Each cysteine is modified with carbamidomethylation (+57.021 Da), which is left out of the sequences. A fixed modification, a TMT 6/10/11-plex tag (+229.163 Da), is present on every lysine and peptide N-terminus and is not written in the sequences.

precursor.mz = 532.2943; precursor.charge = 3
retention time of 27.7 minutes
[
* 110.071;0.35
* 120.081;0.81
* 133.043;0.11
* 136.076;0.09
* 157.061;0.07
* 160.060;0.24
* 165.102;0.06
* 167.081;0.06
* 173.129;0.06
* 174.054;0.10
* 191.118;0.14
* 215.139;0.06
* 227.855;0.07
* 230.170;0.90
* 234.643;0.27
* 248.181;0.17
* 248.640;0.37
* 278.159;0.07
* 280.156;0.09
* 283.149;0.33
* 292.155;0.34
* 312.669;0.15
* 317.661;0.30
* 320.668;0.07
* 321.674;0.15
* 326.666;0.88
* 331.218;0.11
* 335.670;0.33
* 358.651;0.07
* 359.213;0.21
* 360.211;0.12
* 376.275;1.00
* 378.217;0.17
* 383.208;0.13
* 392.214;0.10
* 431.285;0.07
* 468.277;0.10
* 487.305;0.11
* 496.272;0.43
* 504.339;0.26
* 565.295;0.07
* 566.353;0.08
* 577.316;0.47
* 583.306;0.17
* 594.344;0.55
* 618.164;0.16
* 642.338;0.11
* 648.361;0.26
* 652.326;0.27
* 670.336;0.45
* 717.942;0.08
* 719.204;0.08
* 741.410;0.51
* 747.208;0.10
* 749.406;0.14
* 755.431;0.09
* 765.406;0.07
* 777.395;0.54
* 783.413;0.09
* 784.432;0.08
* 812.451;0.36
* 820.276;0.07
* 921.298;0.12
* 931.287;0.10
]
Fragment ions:
376.275,y1
594.344,y2
741.410,y3
812.451,y4
359.213,b1
496.272,b2
248.640,b2++
583.306,b3
292.155,b3++
670.336,b4
335.670,b4++
783.413,b5
392.214,b5++
577.316,y2-NH3
565.295,b3-H2O
283.149,b3-H2O++
652.326,b4-H2O
326.666,b4-H2O++
765.406,b5-H2O
383.208,b5-H2O++
331.218,a1
468.277,a2
642.338,a4
110.071,H immonium
120.081,F immonium
230.170,whole tag
Plausible peptides:
  EHSSLAFW[+31.9898]K - good, 90%
Chemical formula: C68[13C]8H113N15[15N]2O20 | Calculated monoisotopic mass: 1593.8557 Da | Mass error: +3.4 ppm | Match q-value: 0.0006 | Protein: Beta-2-glycoprotein 1 (APOH, P02749) | Species: Homo sapiens | Stretches of unproven order: none

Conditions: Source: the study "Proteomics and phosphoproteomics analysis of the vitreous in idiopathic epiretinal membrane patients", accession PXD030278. The sample is from Homo sapiens. Proteolytic enzyme: trypsin. Instrument: Orbitrap Exploris 480 (fragmentation by HCD).